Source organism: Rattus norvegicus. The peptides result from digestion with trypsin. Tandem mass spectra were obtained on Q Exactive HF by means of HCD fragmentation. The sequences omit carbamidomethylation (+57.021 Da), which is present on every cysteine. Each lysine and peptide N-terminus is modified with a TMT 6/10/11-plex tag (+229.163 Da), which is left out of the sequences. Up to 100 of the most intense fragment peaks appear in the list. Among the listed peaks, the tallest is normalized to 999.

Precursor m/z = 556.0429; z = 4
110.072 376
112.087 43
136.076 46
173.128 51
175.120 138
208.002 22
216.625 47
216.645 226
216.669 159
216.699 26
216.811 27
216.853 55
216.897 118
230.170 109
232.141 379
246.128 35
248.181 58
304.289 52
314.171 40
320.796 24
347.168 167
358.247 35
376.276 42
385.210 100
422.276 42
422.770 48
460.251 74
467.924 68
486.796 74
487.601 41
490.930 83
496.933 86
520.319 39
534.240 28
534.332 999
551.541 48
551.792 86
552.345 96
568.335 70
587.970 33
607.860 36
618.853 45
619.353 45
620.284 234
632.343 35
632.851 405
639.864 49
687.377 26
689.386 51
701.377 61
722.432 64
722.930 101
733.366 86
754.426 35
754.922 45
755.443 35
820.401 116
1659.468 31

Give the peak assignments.
175.120: y1+ +R, 232.141: y2+ +G, 347.168: y3+ +N[Deamidated], 460.251: y4+ +I, 620.284: y5+ +C, 733.366: y6+ +I, 820.401: y7+ +S, 358.247: b2++ +QK, 422.276: b3++ +Q, 486.796: b4++ +E, 568.335: b5++ +Y, 632.851: b6++ +E, 701.377: b7++ +H, 467.924: b7+++, 496.933: b8+++ +S, 587.970: b10+++ +IC, 551.541: prec-H2O++++, 551.792: prec-NH3++++, 110.072: imm H, 112.087: imm R-NH3, 136.076: imm Y, 230.170: whole tag

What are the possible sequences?
QKQEYEHSICIN[Deamidated]GR, 99%